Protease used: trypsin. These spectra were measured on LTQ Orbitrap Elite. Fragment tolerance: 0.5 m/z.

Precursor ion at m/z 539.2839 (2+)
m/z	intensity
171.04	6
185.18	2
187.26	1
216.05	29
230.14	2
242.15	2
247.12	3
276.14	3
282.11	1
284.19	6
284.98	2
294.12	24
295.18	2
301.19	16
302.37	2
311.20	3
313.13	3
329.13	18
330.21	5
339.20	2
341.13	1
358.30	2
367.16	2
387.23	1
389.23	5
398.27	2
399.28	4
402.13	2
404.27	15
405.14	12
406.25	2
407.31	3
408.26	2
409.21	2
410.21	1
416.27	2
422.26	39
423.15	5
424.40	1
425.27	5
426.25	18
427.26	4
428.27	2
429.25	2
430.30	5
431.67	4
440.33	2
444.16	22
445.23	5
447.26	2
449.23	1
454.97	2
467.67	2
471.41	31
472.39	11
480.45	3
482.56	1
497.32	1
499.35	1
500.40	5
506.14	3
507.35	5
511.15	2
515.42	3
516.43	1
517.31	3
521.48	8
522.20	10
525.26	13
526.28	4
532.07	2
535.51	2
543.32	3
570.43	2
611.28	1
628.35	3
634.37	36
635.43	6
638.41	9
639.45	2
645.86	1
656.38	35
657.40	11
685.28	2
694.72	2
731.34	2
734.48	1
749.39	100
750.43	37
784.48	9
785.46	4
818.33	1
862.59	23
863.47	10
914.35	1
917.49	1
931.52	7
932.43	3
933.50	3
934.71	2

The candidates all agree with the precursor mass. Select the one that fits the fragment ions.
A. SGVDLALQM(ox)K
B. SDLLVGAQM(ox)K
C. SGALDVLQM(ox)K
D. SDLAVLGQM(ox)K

Candidate C.

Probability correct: 0.99
Fragment ions: 216.05 b3, 276.14 y2-H2O, 294.12 y2, 301.19 a4, 311.20 b4-H2O, 329.13 b4, 404.27 y3-H2O, 422.26 y3, 423.15 y3 M+1, 426.25 b5-H2O, 427.26 b5-H2O M+1, 444.16 b5, 445.23 b5 M+1, 517.31 y4-H2O, 525.26 b6-H2O, 526.28 b6-H2O M+1, 543.32 b6, 634.37 y5, 635.43 y5 M+1, 638.41 b7-H2O, 639.45 b7-H2O M+1, 656.38 b7, 657.40 b7 M+1, 731.34 y6-H2O, 749.39 y6, 750.43 y6 M+1, 784.48 b8, 785.46 b8 M+1, 862.59 y7, 863.47 y7 M+1, 931.52 b9, 932.43 b9 M+1, 933.50 y8